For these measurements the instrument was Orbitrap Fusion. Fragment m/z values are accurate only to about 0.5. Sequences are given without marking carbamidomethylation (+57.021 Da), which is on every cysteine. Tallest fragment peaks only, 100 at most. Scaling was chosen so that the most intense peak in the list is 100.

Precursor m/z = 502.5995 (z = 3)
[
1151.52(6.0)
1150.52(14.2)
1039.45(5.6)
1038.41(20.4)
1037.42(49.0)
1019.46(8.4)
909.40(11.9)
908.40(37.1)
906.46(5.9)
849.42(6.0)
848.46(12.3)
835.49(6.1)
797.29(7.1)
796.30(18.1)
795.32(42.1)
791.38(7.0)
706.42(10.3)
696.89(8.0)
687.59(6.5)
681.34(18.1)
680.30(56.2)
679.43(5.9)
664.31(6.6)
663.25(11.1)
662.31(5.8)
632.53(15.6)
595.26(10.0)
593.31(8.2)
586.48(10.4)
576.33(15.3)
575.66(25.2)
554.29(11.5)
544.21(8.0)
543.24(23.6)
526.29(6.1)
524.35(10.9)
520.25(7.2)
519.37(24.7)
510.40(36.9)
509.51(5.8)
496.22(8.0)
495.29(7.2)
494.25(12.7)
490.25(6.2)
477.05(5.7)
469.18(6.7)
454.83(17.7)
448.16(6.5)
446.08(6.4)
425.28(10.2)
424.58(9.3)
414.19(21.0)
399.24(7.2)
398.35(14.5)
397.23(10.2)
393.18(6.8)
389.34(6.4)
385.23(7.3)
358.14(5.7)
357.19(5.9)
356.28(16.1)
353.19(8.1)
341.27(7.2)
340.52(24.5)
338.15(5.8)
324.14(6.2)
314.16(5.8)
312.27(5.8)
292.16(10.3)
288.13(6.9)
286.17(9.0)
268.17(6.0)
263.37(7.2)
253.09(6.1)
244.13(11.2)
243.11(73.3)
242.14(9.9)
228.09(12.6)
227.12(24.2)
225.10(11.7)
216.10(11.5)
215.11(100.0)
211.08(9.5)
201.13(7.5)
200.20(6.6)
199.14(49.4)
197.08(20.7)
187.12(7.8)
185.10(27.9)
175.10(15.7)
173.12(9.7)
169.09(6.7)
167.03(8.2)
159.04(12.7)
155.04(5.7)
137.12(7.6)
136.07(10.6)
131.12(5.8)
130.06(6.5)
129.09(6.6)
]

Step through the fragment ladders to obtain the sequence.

The precursor appears at m/z 502.5995 with charge 3+; its neutral mass is 1504.777 Da.

Beginning at water plus a proton (19.018), read the y ions from the C-terminus:
y ion 185.10: +166.08 = an unresolved gap
y ion 286.17: +101.07 = T
y ion 414.19: +128.02 = K/Q
y ion 543.24: +129.05 = E
y ion 680.30: +137.06 = H
y ion 795.32: +115.02 = D
y ion 908.40: +113.08 = L/I
y ion 1037.42: +129.02 = E
y ion 1150.52: +113.10 = L/I
Last y ion to MH+: 355.26 = an unresolved gap

In the b series, reading runs from the N-terminus and begins at a proton (1.007):
b2 243.11: +242.10 = a gap consistent with E + L/I, or K/Q + N
b4 469.18: +226.07 = a gap consistent with E + P, or L/I + L/I

b 243.11 plus y 1150.52 differs from the neutral mass plus two protons by 113.16 = L/I

These steps get as far as [gap 242.10]LLELDHE(K/Q)T[gap 166.08], leaving the gaps open. Any L could be I.

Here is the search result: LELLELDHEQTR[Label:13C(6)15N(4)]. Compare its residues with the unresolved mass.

- LE: calculated 242.127, observed 242.10
- R[Label:13C(6)15N(4)]: calculated 166.109, observed 166.08
Peptide mass: 1504.776 Da (calculated).

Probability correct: 0.99
Fragment assignments:
- y1, 185.10
- a2, 215.11
- b2-H2O, 225.10
- b2, 243.11
- y2-H2O, 268.17
- y2, 286.17
- b3-H2O, 338.15
- b3 or b6(2+), 356.28
- y6(2+), 398.35
- y3, 414.19
- y7(2+), 454.83
- b4, 469.18
- y8-H2O(2+), 510.40
- y8(2+), 519.37
- y4-NH3, 526.29
- y4, 543.24
- y4 M+1, 544.21
- y9(2+), 575.66
- y10(2+), 632.53
- y5-H2O, 662.31
- y5-NH3, 663.25
- y5, 680.30
- y5 M+1, 681.34
- y11(2+), 696.89
- y6, 795.32
- y6 M+1, 796.30
- y7, 908.40
- y7 M+1, 909.40
- y8-H2O, 1019.46
- y8, 1037.42
- y8 M+1, 1038.41
- y9, 1150.52
- y9 M+1, 1151.52